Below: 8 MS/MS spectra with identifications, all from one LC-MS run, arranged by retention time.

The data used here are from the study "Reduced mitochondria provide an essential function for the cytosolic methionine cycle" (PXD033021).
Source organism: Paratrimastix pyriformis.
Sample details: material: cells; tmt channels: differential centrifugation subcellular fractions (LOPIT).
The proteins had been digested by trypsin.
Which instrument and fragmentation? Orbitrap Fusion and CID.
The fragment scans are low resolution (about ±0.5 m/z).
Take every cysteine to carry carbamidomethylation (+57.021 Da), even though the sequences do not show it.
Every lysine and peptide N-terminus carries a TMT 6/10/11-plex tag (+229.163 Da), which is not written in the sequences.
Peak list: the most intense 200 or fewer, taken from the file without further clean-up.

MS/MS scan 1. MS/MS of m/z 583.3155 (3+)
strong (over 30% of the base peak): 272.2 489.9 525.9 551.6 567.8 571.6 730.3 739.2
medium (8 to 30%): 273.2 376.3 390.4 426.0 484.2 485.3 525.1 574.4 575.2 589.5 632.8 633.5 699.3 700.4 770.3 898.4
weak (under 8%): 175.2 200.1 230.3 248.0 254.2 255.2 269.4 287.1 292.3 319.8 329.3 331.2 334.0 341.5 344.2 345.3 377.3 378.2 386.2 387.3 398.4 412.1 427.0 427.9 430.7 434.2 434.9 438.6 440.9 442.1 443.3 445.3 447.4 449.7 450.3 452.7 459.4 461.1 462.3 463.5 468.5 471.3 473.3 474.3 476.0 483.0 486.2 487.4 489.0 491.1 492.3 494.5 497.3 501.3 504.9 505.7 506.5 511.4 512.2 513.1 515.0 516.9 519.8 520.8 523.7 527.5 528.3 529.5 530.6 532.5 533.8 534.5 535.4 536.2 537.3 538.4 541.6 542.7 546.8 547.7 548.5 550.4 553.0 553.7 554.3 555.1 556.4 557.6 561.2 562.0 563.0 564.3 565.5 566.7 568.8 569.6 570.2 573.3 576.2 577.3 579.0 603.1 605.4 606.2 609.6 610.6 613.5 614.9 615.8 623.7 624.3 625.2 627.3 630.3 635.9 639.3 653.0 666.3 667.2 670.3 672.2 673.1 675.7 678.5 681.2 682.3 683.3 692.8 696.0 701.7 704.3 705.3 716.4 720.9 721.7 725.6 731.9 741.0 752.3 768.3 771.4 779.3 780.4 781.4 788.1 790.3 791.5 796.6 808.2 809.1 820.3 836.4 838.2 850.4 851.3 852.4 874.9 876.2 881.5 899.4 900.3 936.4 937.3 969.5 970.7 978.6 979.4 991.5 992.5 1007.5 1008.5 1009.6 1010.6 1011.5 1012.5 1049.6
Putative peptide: HAVELAQAQSPDPR [99%]
Molecular formula: C72[13C]4H123N22[15N]O24 | Share of listed intensity explained: 39% | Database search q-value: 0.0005
Labelled peaks: b12^2 739.2; b7^2 489.9; y2 272.2; b12-H2O^2 or b12-NH3^2 730.3; b5^2 390.4; b10^2 632.8; b8^2 525.1; b6^2 426.0; y6 699.3; y4 484.2; y7 770.3; b9^2 589.5; y6 13C 700.4; y8 898.4; y7 13C 771.4; b3 537.3; b6 850.4; b4 666.3; y8 13C 899.4; y9 969.5; y8^2 449.7; b7 978.6; b8 1049.6; b3 13C 538.4; b7 13C 979.4

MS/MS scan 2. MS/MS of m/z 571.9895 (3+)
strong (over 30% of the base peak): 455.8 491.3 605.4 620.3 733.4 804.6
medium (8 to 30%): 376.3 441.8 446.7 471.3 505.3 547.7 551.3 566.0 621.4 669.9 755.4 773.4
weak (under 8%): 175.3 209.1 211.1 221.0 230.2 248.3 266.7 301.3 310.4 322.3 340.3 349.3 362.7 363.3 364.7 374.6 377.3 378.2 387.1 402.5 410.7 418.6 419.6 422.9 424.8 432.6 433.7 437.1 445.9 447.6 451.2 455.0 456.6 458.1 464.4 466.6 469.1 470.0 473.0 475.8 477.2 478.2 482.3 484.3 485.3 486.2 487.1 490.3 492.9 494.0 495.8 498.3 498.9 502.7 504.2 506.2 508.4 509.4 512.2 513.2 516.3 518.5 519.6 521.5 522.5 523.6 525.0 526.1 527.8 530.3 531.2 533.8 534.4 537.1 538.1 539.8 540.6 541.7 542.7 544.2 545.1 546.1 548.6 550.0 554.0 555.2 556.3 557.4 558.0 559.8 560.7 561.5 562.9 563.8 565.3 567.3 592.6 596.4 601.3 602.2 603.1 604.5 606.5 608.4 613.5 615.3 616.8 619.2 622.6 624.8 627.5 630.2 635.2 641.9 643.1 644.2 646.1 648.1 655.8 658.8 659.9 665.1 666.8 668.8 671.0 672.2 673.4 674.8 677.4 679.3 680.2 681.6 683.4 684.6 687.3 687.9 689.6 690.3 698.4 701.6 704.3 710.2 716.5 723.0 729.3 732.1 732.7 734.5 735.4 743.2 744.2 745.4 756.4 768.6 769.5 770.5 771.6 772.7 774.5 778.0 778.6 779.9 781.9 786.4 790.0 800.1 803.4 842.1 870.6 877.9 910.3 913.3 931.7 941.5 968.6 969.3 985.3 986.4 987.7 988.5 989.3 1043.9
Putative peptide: ATQAATHAIDEK [99%]
Molecular formula: C68[13C]8H126N18[15N]2O24 | Share of listed intensity explained: 62% | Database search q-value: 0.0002
Labelled peaks: b8^2 491.3; y4 733.4; b7^2 455.8; y5 804.6; y3 620.3; b10^2 605.4; y2 505.3; b9^2 547.7; b6 773.4; b7-H2O^2 446.7; prec-H2O^3 566.0; y6^2 471.3; y1 376.3; b6-H2O 755.4; b11^2 669.9; y3 13C 621.4; y4 13C 734.5; y8^2 557.4; b4 601.3; b3 530.3; y2 13C 506.2; b6 13C 774.5; b1 301.3; y6 941.5; y1 13C 377.3; b4 13C 602.2; b3 13C 531.2

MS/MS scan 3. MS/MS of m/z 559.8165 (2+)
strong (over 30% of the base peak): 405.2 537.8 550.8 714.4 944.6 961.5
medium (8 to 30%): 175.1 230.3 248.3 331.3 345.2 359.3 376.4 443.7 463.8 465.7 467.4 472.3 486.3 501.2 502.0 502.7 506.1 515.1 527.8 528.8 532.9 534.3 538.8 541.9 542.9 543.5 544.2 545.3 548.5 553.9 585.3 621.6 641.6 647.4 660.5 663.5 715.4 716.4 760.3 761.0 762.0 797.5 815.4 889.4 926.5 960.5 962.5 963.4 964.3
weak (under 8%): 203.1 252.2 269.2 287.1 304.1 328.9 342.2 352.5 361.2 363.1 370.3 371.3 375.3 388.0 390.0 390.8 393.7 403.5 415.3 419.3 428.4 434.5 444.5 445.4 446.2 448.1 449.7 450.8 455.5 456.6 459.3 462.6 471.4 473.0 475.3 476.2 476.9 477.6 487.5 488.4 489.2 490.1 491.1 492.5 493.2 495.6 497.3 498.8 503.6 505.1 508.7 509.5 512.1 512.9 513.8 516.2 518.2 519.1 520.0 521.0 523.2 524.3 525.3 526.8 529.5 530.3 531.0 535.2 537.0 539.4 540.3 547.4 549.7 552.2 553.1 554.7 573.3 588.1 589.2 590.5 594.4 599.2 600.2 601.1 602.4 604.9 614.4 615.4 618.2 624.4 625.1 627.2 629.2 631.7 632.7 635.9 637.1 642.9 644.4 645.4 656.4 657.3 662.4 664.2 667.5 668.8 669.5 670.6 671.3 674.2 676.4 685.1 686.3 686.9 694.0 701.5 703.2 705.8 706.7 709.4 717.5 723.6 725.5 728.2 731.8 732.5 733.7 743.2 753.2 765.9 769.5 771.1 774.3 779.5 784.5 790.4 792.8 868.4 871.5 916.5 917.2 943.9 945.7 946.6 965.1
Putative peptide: EILETER [98%]
Molecular formula: C45[13C]4H84N11[15N]O17 | Share of listed intensity explained: 27% | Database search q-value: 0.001
Labelled peaks: prec-H2O^2 550.8; b4 714.4; b6 944.6; y3 405.2; y6 760.3; b3 585.3; y1 175.1; b1 359.3; b5 815.4; b2 472.3; y4 534.3; b4 13C 715.4; y5 647.4; b6-H2O 926.5; b5-H2O 797.5; y2 304.1; b6 13C 945.7

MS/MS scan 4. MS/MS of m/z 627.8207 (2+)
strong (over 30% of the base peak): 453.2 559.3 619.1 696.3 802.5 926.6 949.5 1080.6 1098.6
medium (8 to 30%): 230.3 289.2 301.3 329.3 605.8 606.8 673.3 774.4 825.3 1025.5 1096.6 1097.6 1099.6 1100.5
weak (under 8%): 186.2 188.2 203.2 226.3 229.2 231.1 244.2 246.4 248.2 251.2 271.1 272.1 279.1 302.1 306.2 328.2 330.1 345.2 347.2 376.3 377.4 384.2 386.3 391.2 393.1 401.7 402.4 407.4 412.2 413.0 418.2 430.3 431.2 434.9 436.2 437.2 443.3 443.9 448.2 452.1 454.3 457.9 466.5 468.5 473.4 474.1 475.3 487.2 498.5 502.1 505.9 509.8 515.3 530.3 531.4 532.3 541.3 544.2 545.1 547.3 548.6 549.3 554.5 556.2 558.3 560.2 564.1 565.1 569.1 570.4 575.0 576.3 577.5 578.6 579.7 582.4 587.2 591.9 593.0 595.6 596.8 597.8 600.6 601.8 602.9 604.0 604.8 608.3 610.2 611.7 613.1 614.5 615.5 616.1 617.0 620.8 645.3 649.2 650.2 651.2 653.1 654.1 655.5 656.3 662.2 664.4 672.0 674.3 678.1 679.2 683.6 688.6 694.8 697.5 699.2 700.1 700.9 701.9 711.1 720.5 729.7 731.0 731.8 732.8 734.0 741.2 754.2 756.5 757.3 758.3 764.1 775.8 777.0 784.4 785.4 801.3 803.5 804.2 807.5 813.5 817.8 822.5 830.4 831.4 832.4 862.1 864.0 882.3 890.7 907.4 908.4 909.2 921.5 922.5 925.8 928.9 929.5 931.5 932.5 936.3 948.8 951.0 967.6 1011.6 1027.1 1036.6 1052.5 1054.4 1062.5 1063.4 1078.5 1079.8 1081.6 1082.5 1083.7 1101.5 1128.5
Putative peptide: VTENEFMR [99%]
Molecular formula: C51[13C]4H88N13[15N]O17S | Share of listed intensity explained: 59% | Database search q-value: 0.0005
Labelled peaks: b5 802.5; y7 926.6; b6 949.5; prec-H2O^2 619.1; y3 453.2; y5 696.3; b7 1080.6; b3 559.3; b1 329.3; a1 301.3; b4 673.3; a5 774.4; y2-NH3 289.2; y6 825.3; y3-NH3 436.2; b2 430.3; y5-NH3 679.2; a7 1052.5; a3 531.4; y4 582.4; a6 921.5; b7 13C 1081.6; b3 13C 560.2; b3-H2O 541.3; b6-NH3 932.5; y2 306.2; b6-H2O 931.5; b5-H2O 784.4; y7-H2O 908.4; b5 13C 803.5; y3 13C 454.3; y6-H2O 807.5; b4 13C 674.3; b5-H2O 13C 785.4; b2 13C 431.2; y3-NH3 13C 437.2; y7-H2O 13C 909.2

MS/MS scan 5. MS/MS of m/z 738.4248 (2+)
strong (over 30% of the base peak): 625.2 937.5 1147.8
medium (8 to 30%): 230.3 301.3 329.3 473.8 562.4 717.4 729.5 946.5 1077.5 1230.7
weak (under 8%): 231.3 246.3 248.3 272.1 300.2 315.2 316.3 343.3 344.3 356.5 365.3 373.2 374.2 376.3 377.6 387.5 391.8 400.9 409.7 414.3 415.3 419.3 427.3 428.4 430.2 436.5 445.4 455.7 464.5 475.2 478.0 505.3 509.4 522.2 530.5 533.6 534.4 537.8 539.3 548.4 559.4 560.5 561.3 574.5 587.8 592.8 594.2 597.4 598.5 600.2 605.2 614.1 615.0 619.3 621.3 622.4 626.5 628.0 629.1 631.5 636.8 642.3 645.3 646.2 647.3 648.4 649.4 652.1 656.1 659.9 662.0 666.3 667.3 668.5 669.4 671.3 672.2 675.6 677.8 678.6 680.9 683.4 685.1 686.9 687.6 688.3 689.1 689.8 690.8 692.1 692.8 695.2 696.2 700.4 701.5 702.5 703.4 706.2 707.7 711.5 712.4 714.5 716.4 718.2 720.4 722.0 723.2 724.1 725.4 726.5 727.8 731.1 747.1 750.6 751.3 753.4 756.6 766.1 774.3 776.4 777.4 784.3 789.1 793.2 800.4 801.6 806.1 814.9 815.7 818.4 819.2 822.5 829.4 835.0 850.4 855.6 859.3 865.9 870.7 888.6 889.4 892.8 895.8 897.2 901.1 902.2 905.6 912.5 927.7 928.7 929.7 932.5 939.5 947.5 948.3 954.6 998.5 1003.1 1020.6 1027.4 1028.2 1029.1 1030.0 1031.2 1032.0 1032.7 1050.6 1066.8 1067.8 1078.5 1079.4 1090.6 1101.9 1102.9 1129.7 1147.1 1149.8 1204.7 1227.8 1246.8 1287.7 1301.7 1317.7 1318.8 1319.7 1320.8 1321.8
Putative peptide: VPISGTAVFEAR [98%]
Molecular formula: C64[13C]4H111N16[15N]O19 | Share of listed intensity explained: 37% | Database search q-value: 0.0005
Labelled peaks: y11 1147.8; y9 937.5; b1 329.3; prec-H2O^2 729.5; a1 301.3; b10 1230.7; b8 954.6; y2 246.3; b3 539.3; b4 626.5; y8 850.4; y5 621.3; y5 13C 622.4

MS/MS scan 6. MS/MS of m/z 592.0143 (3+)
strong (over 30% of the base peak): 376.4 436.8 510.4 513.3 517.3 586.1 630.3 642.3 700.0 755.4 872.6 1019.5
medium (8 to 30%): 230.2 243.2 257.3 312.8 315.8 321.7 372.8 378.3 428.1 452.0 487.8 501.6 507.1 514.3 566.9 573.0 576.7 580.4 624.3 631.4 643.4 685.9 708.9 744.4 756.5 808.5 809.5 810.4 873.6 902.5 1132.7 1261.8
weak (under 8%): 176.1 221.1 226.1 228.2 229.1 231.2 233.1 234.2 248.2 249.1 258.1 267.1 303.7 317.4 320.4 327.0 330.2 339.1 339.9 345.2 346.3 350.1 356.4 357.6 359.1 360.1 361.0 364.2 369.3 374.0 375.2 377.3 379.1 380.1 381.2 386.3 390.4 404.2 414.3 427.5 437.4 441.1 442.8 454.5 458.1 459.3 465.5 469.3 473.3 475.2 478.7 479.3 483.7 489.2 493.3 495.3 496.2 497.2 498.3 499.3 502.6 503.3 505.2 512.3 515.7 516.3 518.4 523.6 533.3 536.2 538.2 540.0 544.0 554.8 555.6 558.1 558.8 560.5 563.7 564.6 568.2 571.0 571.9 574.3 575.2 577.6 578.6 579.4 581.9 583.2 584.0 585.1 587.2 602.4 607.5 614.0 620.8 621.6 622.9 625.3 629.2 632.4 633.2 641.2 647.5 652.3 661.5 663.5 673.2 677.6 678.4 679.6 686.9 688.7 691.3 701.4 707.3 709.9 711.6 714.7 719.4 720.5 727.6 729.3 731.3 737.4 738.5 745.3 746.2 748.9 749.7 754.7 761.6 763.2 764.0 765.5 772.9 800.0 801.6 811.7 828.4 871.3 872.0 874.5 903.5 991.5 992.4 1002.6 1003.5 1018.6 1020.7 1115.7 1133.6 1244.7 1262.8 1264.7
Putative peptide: SSLLNQFIEHK [99%]
Molecular formula: C75[13C]8H134N18[15N]2O22 | Share of listed intensity explained: 65% | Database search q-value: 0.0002
Labelled peaks: y2 513.3; y3 642.3; y1 376.4; prec-H2O^3 586.1; b6 872.6; b7^2 510.4; b6^2 436.8; b3 517.3; y4 755.4; b4 630.3; b7 1019.5; b10^2 700.0; y2^2 257.3; b5 744.4; y3-H2O 624.3; y5^2 452.0; y4^2 378.3; b5^2 372.8; y5 902.5; b8 1132.7; y9^2 685.9; y3 13C 643.4; y2 13C 514.3; y7^2 573.0; b6 13C 873.6; y3^2 321.7; b4^2 315.8; b8^2 566.9; y4 13C 756.5; b7 13C 1020.7; y2-NH3 496.2; b3 13C 518.4; y2-H2O 495.3; b8 13C 1133.6; y1 13C 377.3; y10^2 729.3; b5 13C 745.3; a3 489.2; b2 404.2; y5 13C 903.5; y2-NH3 13C 497.2

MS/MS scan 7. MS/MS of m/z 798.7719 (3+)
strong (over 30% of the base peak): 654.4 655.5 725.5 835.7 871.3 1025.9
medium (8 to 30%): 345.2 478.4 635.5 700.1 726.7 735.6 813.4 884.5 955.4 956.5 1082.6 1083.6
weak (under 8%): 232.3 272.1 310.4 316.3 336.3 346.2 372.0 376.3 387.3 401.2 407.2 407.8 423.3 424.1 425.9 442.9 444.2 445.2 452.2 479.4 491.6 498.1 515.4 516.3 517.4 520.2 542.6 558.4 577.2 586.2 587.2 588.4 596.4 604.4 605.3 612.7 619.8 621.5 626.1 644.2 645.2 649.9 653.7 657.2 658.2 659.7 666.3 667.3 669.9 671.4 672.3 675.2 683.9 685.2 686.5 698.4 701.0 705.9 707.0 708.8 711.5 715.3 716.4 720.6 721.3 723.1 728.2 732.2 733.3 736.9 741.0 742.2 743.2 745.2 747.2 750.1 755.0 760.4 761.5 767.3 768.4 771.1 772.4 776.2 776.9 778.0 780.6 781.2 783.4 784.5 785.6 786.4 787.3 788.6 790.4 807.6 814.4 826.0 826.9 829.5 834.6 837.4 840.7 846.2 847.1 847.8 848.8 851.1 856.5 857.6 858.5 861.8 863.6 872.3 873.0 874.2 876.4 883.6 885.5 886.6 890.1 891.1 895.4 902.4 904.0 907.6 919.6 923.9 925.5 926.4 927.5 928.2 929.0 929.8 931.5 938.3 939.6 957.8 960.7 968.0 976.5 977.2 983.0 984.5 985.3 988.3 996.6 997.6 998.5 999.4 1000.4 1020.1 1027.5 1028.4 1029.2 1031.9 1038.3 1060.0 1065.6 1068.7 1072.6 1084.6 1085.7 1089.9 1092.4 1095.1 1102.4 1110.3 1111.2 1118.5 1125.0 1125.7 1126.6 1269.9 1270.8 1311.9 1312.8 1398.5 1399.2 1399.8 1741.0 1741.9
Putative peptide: AQEIAAAAQWEAEAAPLVLGR [99%]
Molecular formula: C104[13C]4H173N28[15N]O32 | Share of listed intensity explained: 62% | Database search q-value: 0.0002
Labelled peaks: b15^2 871.3; y6 654.4; b14^2 835.7; y7 725.5; b18^2 1025.9; y6 13C 655.5; b10^2 635.5; b11^2 700.1; b12^2 735.6; y7 13C 726.7; b7 884.5; y3 345.2; b8 955.4; b8^2 478.4; b6 813.4; y9 925.5; b4 671.4; b7 13C 885.5; y10 996.6; y4 444.2; y11 1125.7; y13^2 720.6; b6 13C 814.4; y10 13C 997.6; y11 13C 1126.6; b3 558.4; b4 13C 672.3; y4 13C 445.2

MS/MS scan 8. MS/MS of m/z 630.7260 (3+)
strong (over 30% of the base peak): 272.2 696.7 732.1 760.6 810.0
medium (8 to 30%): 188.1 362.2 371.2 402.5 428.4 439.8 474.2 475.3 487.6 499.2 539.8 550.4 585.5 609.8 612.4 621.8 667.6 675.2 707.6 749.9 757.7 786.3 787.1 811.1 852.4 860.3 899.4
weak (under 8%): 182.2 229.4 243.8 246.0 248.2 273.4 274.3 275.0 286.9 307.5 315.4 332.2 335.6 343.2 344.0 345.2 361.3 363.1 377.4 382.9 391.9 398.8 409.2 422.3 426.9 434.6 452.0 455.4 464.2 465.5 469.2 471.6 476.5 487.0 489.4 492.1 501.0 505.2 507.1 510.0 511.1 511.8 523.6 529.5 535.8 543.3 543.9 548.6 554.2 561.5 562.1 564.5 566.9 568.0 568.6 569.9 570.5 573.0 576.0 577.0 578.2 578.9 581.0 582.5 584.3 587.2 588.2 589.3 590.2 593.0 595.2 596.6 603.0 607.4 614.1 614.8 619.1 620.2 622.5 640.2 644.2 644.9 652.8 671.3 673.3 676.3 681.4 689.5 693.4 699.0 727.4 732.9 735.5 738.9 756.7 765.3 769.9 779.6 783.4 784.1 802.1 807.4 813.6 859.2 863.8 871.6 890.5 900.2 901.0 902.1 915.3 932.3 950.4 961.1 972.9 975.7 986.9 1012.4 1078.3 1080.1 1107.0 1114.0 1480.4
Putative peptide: LLPVILAELEAAGVPR [90%]
Molecular formula: C85[13C]4H153N20[15N]O23 | Share of listed intensity explained: 36% | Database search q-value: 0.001
Labelled peaks: b14^2 810.0; b13^2 760.6; b12^2 732.1; y2 272.2; b11^2 696.7; y4 or a2 428.4; y3 371.2; b8^2 539.8; b6^2 439.8; y5 499.2; y6 570.5; b1 343.2; y10 1012.4